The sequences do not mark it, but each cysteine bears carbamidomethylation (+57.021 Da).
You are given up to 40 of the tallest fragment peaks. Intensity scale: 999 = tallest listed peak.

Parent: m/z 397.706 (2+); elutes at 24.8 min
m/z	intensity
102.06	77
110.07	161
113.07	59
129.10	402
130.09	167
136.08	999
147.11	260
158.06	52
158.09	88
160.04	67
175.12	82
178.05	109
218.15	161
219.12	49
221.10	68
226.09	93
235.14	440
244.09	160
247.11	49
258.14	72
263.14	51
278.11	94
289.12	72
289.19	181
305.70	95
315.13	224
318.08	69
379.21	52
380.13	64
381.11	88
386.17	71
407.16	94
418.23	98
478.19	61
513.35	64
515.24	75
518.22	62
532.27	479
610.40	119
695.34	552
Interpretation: VYNEAAK
Confidence: 0.99
Could also be: n/a
Formula: C35H55N9O12 | Theoretical neutral mass: 793.3970 Da | Share of listed intensity explained: 74% | Cleavages seen: 6 of 6 | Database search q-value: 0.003 | Source protein: BBSome complex member BBS4 (BBS4, Q96RK4) | Position in protein: 123-129 | Protein's organism: Homo sapiens | Neutral mass: 793.397 Da
Fragment assignments:
147.11: y(1)
218.15: y(2)
289.19: y(3)
418.23: y(4)
532.27: y(5)
695.34: y(6)
263.14: b(2)
129.10: y(1)-H2O
130.09: y(1)-NH3
515.24: y(5)-NH3
235.14: a(2)
244.09: int. NE
278.11: int. YN
315.13: int. NEA
386.17: int. NEAA
407.16: int. YNE
478.19: int. YNEA
102.06: immonium E
136.08: immonium Y

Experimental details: Proteolytic enzyme: trypsin. MS2 spectra: HCD, acquired on Q Exactive.